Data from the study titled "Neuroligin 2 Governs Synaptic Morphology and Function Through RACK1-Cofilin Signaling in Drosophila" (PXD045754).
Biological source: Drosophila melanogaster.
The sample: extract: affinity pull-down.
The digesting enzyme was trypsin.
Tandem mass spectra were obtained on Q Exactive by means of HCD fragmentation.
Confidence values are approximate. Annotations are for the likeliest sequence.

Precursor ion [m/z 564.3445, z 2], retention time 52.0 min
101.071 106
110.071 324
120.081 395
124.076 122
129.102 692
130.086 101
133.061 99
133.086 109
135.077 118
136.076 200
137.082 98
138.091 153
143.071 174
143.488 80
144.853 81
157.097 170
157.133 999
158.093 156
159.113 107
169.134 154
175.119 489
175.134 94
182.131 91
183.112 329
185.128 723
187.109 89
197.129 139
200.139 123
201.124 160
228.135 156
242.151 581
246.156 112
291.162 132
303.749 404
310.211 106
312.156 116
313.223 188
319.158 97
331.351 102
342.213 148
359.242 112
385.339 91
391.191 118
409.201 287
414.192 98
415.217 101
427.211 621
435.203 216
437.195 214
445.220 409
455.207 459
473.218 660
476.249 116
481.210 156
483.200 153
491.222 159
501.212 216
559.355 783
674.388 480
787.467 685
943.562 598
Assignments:
  157.133 a2
  559.355 y5
  185.128 b2
  787.467 y7
  943.562 y9
  242.151 b3
  175.119 y1
  674.388 y6
  158.093 y1-NH3
  342.213 y3-NH3
  246.156 y2
  359.242 y3
Best hit: ALGVLDTVIAR (firm)
Matched intensity: 38%
Bond coverage: 8 of 10
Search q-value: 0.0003
Protein match: Neither inactivation nor afterpotential protein C (ninaC, P10676)
Protein positions: 955-965
Measured neutral mass: 1126.674 Da